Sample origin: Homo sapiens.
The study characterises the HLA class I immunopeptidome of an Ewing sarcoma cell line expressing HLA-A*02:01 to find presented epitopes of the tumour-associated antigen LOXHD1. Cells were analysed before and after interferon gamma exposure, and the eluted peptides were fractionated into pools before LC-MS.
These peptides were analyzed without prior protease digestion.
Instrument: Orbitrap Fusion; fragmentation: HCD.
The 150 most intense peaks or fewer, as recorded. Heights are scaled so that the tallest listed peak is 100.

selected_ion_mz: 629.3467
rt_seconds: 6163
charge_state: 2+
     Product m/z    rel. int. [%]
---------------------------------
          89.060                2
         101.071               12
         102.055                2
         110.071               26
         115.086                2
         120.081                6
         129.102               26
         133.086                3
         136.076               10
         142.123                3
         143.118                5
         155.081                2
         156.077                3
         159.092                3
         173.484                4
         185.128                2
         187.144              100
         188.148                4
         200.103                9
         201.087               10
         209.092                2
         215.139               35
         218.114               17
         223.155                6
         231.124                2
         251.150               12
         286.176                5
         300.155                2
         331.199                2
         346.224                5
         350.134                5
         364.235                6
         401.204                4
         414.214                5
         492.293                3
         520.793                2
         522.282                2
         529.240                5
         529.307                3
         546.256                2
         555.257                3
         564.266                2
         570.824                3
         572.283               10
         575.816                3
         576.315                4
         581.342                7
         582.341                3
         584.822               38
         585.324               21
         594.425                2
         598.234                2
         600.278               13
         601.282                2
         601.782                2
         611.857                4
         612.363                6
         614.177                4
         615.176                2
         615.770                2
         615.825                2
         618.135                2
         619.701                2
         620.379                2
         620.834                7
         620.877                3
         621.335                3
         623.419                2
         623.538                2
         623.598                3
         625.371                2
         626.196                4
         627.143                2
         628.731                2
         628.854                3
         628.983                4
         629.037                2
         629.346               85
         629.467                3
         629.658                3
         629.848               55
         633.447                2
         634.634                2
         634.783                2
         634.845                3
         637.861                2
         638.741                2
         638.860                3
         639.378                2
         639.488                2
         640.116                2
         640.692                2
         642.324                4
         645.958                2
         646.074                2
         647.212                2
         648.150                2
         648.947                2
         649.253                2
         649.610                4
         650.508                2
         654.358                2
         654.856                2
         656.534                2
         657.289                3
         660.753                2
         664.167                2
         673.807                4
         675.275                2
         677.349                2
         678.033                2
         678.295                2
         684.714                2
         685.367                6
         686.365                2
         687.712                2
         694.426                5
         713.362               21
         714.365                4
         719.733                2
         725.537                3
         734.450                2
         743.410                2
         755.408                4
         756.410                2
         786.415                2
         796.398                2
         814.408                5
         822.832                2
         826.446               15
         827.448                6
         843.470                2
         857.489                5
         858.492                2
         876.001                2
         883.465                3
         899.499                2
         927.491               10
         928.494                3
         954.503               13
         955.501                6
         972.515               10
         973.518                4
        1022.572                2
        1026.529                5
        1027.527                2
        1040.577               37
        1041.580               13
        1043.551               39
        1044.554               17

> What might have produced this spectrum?
#1 TLADYLHLLQA, 0.99

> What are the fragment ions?
y2	218.114
y3	331.199
y5	581.342
y6	694.426
y7	857.489
y8	972.515
y9	1043.551
y9(2+)	522.282
b2	215.139
b3	286.176
b4	401.204
b5	564.266
b6	677.349
b7	814.408
b8	927.491
b9	1040.577
b9(2+)	520.793
b10(2+)	584.822
y2-18	200.103
y2-17	201.087
y8-18	954.503
y9-17	1026.529
b5-18	546.256
b7-18	796.398
b9-18	1022.572
b10-18(2+)	575.816
a2	187.144
a7	786.415
a8	899.499
parent-17(2+)	620.834
parent(2+)	629.346
int LA	185.128
int LH-28	223.155
int LH	251.150
int LAD	300.155
int ADY	350.134
int LHL	364.235
int YLH	414.214
int HLLQ	492.293
int DYLH	529.240
immonium Q	101.071
immonium H	110.071
immonium Y	136.076
a2+i	188.148
b10-18(2+)+i	576.315
y5+i	582.341
b10(2+)+i	585.324
parent-17(2+)+i	621.335
parent(2+)+i	629.848
y7+i	858.492
b8+i	928.494
y8-18+i	955.501
y8+i	973.518
y9-17+i	1027.527
b9+i	1041.580
y9+i	1044.554

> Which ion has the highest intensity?
m/z 187.144 is assigned as a2, that is, the first 2 residues (TL), charge 1+, minus CO.

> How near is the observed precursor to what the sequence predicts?
Calculation gives m/z 629.3455, hence an error of +1.9 ppm.

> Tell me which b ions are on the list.
b2, b3, b4, b5, b6, b7, b8, b9 and b10.

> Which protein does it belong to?
Phosphopantothenate--cysteine ligase (PPCS, Q9HAB8), residues 151 to 161.